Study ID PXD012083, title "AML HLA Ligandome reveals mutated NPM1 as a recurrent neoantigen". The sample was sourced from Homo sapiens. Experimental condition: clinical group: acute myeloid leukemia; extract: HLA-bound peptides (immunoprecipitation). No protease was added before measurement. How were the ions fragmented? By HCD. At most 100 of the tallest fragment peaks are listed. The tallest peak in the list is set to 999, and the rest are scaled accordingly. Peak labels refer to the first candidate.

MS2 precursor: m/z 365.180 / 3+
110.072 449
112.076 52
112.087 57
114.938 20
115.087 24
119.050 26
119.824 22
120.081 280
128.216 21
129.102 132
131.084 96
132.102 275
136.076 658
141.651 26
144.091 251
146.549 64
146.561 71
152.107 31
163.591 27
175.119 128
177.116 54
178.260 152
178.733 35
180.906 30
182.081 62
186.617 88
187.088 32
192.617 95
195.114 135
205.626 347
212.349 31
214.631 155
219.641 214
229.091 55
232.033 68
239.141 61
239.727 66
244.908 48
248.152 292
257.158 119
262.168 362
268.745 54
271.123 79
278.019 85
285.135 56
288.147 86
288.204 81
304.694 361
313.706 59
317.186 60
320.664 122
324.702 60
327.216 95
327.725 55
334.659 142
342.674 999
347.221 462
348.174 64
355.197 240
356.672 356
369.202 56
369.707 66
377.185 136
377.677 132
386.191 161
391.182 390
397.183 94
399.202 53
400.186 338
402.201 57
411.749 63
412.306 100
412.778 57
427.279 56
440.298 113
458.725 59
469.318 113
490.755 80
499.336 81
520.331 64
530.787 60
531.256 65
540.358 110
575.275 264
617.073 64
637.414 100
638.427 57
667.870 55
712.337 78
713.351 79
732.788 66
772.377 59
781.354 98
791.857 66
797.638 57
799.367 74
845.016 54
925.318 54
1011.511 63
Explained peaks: imm(H) (110.072) | imm(R-NH3) (112.087) | y1 (132.102) | imm(Y) (136.076) | b2-NH3 (271.123) | b2 (288.147) | b5²⁺ (356.672) | b6-H2O²⁺ (391.182) | b6²⁺ (400.186) | b4 (575.275) | b5 (712.337) | b6-H2O (781.354) | b6 (799.367)
Peptide matches: {"MRWTHSYL": "fairly confident, 95%"}
PTMs: none
Calculated mass: 1092.5175 Da
Intensity explained: 26%
Bond coverage: 5 of 7
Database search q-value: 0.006
Measured neutral mass: 1092.518 Da
Order not fixed by the main ion series: M1-R2, W3-T4